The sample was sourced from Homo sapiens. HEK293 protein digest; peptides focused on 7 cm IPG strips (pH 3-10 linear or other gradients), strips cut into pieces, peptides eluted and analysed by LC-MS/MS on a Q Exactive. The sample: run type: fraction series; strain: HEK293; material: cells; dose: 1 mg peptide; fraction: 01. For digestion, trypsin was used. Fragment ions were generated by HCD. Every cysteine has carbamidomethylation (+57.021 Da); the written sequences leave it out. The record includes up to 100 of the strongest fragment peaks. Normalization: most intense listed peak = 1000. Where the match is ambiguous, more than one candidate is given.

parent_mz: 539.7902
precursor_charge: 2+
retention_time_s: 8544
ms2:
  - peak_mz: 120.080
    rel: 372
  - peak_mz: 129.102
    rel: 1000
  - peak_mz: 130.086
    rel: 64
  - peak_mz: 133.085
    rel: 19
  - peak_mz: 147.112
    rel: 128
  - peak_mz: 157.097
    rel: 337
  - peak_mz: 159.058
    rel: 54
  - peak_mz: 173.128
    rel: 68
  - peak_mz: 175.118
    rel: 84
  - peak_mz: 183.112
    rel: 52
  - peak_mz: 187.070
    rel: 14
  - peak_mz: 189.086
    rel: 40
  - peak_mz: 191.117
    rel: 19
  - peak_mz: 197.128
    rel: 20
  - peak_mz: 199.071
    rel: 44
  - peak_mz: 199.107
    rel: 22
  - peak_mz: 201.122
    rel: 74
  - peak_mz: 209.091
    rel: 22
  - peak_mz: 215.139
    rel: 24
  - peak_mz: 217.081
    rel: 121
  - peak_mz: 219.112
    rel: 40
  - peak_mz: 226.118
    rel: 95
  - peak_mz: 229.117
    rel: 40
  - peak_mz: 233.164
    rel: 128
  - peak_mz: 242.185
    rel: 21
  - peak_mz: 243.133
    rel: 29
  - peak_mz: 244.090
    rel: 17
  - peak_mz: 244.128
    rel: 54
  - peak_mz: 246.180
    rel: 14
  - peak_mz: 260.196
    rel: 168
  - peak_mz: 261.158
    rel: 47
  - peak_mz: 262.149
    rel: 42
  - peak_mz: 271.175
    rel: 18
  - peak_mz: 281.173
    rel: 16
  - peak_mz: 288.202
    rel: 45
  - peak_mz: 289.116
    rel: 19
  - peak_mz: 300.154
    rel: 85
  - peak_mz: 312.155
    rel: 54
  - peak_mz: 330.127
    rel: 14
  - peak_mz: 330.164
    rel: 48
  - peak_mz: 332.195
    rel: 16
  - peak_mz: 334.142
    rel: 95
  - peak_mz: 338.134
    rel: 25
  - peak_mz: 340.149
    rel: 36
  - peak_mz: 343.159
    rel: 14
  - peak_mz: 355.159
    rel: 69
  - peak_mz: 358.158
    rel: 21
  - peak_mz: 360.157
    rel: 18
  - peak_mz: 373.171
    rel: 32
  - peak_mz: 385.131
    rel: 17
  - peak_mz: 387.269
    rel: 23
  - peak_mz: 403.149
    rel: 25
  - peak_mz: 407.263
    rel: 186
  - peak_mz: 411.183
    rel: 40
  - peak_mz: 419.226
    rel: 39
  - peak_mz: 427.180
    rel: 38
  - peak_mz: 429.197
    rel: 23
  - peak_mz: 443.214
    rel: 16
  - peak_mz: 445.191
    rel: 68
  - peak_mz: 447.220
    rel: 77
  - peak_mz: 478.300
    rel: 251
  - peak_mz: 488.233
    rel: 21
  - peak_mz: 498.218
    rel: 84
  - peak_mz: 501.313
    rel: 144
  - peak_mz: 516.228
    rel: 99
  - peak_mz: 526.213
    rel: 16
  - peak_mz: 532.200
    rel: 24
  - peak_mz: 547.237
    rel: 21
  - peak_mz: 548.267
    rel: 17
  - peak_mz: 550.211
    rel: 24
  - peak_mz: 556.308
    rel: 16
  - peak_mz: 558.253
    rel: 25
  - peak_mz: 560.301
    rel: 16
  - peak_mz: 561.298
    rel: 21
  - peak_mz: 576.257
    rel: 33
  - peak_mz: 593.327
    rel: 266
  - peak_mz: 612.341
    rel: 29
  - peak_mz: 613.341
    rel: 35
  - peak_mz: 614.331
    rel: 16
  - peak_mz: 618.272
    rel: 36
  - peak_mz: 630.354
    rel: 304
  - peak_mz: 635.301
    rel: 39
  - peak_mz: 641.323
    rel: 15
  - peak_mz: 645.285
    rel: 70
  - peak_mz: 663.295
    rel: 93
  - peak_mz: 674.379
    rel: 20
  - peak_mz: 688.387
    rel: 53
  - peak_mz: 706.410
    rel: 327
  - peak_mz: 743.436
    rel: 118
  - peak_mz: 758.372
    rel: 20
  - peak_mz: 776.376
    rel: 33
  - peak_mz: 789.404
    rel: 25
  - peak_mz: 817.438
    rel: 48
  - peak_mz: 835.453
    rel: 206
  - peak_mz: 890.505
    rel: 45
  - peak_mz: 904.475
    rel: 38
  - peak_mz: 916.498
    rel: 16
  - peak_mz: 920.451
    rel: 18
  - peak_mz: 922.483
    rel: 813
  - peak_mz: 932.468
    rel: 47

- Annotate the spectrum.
  m/z 147.112: y1
m/z 260.196: y2
m/z 407.263: y3
m/z 478.300: y4
m/z 593.327: y5
m/z 706.410: y6
m/z 835.453: y7
m/z 922.483: y8
m/z 157.097: b1
m/z 244.128: b2
m/z 373.171: b3
m/z 932.468: b8
m/z 130.086: y1-NH3
m/z 242.185: y2-H2O
m/z 817.438: y7-H2O
m/z 904.475: y8-H2O
m/z 226.118: b2-H2O
m/z 355.159: b3-H2O
m/z 129.102: a1
m/z 187.070: int(DA)
m/z 189.086: int(SE-CO)
m/z 191.117: int(AF-CO)
m/z 199.071: int(SE-H2O)
m/z 201.122: int(LD-CO)
m/z 215.139: int(EL-CO)
m/z 217.081: int(SE)
m/z 219.112: int(AF)
m/z 229.117: int(LD)
m/z 233.164: int(FL-CO)
m/z 243.133: int(EL)
m/z 261.158: int(FL)
m/z 300.154: int(LDA)
m/z 312.155: int(SEL-H2O)
m/z 330.164: int(SEL)
m/z 332.195: int(AFL)
m/z 340.149: int(ELD-H2O)
m/z 358.158: int(ELD)
m/z 429.197: int(ELDA)
m/z 445.191: int(SELD)
m/z 447.220: int(LDAF)
m/z 120.080: imm F

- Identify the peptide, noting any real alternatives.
    [+43.0058]-ISELDAFLK: almost certain

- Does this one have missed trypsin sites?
  None were missed.

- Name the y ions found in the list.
  y1, y2, y3, y4, y5, y6, y7 and y8.

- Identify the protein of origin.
  Proteasome activator complex subunit 1 (PSME1, Q06323), residues 37 to 45.

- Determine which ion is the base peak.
  The peak at m/z 129.102 is assigned to a1, which represents the first residue (I), charge 1+, minus CO.